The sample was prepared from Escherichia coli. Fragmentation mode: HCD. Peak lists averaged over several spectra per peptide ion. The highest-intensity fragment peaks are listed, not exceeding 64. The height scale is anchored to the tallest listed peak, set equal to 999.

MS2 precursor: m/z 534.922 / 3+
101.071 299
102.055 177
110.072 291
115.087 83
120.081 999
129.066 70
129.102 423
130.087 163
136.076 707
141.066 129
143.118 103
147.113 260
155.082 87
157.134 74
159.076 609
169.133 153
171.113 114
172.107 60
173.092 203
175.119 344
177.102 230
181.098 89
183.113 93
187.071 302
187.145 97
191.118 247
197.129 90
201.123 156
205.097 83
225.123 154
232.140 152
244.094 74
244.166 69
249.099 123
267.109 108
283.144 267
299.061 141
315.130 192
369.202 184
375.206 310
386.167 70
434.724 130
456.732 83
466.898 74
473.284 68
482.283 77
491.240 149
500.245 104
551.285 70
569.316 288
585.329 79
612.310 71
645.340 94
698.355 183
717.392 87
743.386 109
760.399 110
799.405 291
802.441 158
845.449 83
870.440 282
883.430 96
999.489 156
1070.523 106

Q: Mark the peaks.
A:
* 175.119 = y1
* 232.140 = y2
* 369.202 = y3
* 482.283 = y4
* 569.316 = y5
* 698.355 = y6
* 799.405 = y7
* 870.440 = y8
* 999.489 = y9
* 500.245 = y9^2
* 1070.523 = y10
* 187.071 = b2
* 315.130 = b3
* 386.167 = b4
* 491.240 = y9-H2O^2
* 159.076 = a2
* 155.082 = internal AT-H2O
* 173.092 = internal AT
* 183.113 = internal SL-H2O
* 201.123 = internal SL
* 101.071 = imm(Q)
* 102.055 = imm(E)
* 110.072 = imm(H)
* 120.081 = imm(F)

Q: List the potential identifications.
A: DAQAFAEATESLHGR
Match confidence: 99%

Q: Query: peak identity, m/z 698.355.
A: Peak at m/z 698.355, assigned y6: the last 6 residues (ESLHGR), charge 1+.

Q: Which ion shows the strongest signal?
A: The m/z 120.081 peak is imm(F), meaning the immonium ion of phenylalanine.